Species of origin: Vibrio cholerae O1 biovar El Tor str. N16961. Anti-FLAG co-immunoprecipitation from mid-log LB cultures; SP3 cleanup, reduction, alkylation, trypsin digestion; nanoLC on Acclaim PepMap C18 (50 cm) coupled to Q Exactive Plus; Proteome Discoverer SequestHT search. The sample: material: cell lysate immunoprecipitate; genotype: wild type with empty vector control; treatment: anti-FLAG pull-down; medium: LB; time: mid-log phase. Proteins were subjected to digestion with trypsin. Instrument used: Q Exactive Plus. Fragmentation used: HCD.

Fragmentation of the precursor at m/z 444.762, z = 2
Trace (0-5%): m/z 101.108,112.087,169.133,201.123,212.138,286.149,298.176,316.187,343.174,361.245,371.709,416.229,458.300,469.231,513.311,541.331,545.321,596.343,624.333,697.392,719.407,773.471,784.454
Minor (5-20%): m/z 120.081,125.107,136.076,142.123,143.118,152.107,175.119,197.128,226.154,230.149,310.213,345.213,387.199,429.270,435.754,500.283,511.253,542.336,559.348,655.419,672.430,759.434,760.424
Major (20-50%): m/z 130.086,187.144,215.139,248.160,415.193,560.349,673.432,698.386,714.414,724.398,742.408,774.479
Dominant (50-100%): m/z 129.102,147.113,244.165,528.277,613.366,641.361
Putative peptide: REELLTK - 99%
PTMs: none; Bond coverage: 5 of 6; Source protein: Transcription termination factor Rho (rho, Q9KV50); Species: Vibrio cholerae
Fragment matches: 101.108 (immonium K) | 112.087 (immonium R-NH3) | 129.102 (y1-H2O) | 130.086 (y1-NH3) | 147.113 (y1) | 187.144 (int. LT-CO) | 197.128 (int. LT-H2O) | 215.139 (int. LT) | 230.149 (y2-H2O) | 248.160 (y2) | 286.149 (b2) | 361.245 (y3) | 371.709 (b6 2+) | 387.199 (a3) | 415.193 (b3) | 435.754 (precursor-H2O 2+) | 500.283 (a4) | 511.253 (b4-NH3) | 528.277 (b4) | 613.366 (a5) | 624.333 (b5-NH3) | 641.361 (b5) | 714.414 (a6) | 724.398 (b6-H2O) | 742.408 (b6)